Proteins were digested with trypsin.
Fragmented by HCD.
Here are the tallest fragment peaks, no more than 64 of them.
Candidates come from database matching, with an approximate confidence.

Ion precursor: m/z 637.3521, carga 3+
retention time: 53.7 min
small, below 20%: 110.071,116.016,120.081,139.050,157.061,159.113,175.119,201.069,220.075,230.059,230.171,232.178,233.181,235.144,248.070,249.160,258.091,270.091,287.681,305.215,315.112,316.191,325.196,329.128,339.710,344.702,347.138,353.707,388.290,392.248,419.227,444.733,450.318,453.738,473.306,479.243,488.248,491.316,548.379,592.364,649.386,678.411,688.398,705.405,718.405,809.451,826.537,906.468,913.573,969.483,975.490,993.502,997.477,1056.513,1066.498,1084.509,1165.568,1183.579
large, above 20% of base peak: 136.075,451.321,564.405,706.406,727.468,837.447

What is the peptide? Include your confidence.
[TMTpro]-SVTGGMC[Carbamidomethyl]SVYLK[TMTpro], confident, 99%

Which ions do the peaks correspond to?
immonium Y: 136.075
int C[Carbamidomethyl]S-CO: 220.075
int C[Carbamidomethyl]S-H2O: 230.059
int C[Carbamidomethyl]S: 248.070
whole tag: 305.215
int C[Carbamidomethyl]SV-H2O: 329.128
int C[Carbamidomethyl]SV: 347.138
b1: 392.248
y1: 451.321
b2-H2O: 473.306
b2: 491.316
y2: 564.405
b3: 592.364
b4: 649.386
a5: 678.411
b5-H2O: 688.398
b5: 706.406
y3: 727.468
a6: 809.451
y4: 826.537
b6: 837.447
y5: 913.573
a7: 969.483
b7: 997.477
a8: 1056.513
b8-H2O: 1066.498
b8: 1084.509
b9-H2O: 1165.568
b9: 1183.579

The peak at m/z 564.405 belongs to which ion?
The ion at m/z 564.405 is y2, corresponding to the last 2 residues (LK), charge 1+.